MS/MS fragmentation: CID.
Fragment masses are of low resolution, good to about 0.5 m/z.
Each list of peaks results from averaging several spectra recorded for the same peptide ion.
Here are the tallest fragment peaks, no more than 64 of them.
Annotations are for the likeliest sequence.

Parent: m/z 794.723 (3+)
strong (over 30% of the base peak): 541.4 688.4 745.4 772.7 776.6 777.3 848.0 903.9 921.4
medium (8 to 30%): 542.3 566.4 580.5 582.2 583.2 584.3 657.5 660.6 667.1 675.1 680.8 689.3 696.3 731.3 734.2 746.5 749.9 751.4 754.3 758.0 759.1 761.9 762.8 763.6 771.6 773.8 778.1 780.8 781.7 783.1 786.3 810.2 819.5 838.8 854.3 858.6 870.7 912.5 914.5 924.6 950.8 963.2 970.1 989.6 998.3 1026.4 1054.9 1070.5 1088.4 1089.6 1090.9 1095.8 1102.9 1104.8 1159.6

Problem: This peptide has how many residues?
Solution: 22 amino acid residues.

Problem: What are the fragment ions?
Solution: 541.4 = y5; 542.3 = y5 isotope; 580.5 = b11^2; 688.4 = y6; 689.3 = y6 isotope; 745.4 = y7; 746.5 = y7 isotope; 762.8 = b14^2; 786.3 = b7-H2O; 819.5 = b15^2; 848.0 = b16^2; 858.6 = y8; 903.9 = y17^2; 921.4 = b17^2; 970.1 = b18^2; 998.3 = y19^2; 1070.5 = b10-H2O; 1088.4 = b10; 1089.6 = b10 isotope; 1104.8 = b21^2; 1159.6 = b11

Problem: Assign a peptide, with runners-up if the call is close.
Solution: NSWSTVEANVACFDLGFPLGVR, 99%

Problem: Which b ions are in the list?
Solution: b10, b11, b14, b15, b16, b17, b18 and b21.